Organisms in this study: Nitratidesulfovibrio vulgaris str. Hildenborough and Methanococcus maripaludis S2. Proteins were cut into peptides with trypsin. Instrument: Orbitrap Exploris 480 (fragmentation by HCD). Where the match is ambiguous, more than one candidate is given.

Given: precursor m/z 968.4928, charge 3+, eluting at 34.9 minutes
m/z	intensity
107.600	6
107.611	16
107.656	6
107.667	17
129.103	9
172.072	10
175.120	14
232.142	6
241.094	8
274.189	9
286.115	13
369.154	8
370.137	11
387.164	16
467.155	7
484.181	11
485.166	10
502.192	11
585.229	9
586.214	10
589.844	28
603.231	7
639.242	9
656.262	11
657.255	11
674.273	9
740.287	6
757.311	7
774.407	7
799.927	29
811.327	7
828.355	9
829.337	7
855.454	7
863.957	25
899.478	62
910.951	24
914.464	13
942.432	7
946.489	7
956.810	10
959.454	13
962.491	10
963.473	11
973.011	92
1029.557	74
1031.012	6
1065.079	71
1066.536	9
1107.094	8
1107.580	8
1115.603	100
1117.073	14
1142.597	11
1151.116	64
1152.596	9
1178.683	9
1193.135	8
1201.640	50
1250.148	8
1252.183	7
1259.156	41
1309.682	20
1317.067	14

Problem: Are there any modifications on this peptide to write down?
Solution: No reportable modification.

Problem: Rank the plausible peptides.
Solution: GGGNTDTATALFAQGFTDAGGRIEVAHLR (0.99)

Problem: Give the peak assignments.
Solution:
- 175.120: y1
- 1178.683: y11
- 589.844: y11^2
- 799.927: y15^2
- 863.957: y16^2
- 899.478: y17^2
- 973.011: y18^2
- 1029.557: y19^2
- 1065.079: y20^2
- 1115.603: y21^2
- 1151.116: y22^2
- 1201.640: y23^2
- 1259.156: y24^2
- 1309.682: y25^2
- 172.072: b3
- 286.115: b4
- 387.164: b5
- 502.192: b6
- 674.273: b8
- 959.454: b11
- 1142.597: y22-NH3^2
- 1193.135: y23-NH3^2
- 1250.148: y24-H2O^2
- 369.154: b5-H2O
- 370.137: b5-NH3
- 484.181: b6-H2O
- 485.166: b6-NH3
- 585.229: b7-H2O
- 586.214: b7-NH3
- 656.262: b8-H2O
- 657.255: b8-NH3
- 757.311: b9-H2O
- 828.355: b10-H2O
- 829.337: b10-NH3
- 962.491: p-H2O^3

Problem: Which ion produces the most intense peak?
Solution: The peak at m/z 1115.603 belongs to y21^2, i.e. the last 21 residues (TALFAQGFTDAGGRIEVAHLR), charge 2+.